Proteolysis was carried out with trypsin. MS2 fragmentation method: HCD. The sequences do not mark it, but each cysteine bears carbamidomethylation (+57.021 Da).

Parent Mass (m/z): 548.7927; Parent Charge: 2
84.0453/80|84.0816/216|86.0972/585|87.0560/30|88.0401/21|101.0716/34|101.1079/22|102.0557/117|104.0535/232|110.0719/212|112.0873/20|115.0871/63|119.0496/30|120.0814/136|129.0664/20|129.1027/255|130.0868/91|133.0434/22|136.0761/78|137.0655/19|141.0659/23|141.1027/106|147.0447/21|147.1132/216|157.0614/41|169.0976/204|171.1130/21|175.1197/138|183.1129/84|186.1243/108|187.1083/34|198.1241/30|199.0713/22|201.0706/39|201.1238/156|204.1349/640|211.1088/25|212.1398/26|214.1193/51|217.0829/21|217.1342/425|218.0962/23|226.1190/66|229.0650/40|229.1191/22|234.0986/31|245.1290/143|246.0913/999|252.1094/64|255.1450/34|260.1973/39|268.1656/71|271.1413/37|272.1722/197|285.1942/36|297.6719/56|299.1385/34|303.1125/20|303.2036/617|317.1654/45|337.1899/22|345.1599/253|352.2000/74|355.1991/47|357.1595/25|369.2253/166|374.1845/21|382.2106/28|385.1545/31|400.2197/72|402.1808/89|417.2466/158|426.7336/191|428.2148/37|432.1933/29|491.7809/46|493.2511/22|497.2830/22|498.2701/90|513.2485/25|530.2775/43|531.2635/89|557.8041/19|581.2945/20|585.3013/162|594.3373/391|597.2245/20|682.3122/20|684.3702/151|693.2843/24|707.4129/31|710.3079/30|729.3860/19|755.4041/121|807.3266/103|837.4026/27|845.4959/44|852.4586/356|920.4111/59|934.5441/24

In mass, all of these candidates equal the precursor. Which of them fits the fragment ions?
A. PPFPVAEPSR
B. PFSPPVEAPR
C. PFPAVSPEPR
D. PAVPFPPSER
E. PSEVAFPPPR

Answer: C
Matched ions (b and y): 2 for A, 5 for B, 9 for C, 4 for D and 4 for E.

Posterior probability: 0.98
Peak assignments:
  84.0453 imm E-H2O
  102.0557 imm E
  112.0873 imm R-NH3
  120.0814 imm F
  175.1197 y1
  217.1342 a2
  245.1290 b2
  255.1450 y2-NH3
  268.1656 int. PAV
  272.1722 y2
  355.1991 int. PAVS
  426.7336 y8(2+)
  498.2701 y4
  581.2945 int. PAVSPE
  585.3013 y5
  684.3702 y6
  755.4041 y7
  852.4586 y8